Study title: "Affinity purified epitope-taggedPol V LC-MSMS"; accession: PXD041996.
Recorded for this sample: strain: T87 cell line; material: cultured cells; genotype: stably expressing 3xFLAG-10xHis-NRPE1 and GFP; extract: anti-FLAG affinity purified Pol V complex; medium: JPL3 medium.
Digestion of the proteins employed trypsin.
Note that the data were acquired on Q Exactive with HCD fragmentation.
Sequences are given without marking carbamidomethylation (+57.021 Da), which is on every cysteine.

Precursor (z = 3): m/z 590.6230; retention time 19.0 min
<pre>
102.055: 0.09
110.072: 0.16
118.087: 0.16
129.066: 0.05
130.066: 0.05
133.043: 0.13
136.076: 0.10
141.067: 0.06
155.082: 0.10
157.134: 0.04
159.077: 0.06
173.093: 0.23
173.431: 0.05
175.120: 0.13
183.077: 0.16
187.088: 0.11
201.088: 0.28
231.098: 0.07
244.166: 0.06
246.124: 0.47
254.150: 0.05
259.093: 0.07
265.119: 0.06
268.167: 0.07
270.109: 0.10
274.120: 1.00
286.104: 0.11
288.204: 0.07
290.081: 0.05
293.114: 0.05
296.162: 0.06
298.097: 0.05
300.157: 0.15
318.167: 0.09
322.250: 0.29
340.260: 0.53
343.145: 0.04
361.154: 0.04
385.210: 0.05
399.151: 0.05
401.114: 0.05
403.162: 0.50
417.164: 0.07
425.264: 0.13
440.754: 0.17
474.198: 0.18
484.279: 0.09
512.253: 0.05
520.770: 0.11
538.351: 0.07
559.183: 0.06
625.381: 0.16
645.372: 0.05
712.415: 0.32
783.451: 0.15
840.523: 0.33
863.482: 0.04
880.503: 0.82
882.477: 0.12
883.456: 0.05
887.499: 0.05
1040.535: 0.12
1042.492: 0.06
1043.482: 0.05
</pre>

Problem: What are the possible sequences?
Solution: EAIGTEECPASSIHLR
How sure: 99%

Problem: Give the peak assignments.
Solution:
a1	102.06
imm(H)	110.07
imm(C(cam))	133.04
a2	173.09
y1	175.12
b2-18	183.08
b2	201.09
y2	288.20
b3-18	296.16
int GTEE	417.16
y3	425.26
y8^2+	440.75
y9-17^2+	512.25
y9^2+	520.77
y4	538.35
y5	625.38
y6	712.42
y7	783.45
y8-17	863.48
y8	880.50
y9	1040.54

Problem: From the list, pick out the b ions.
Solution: b2.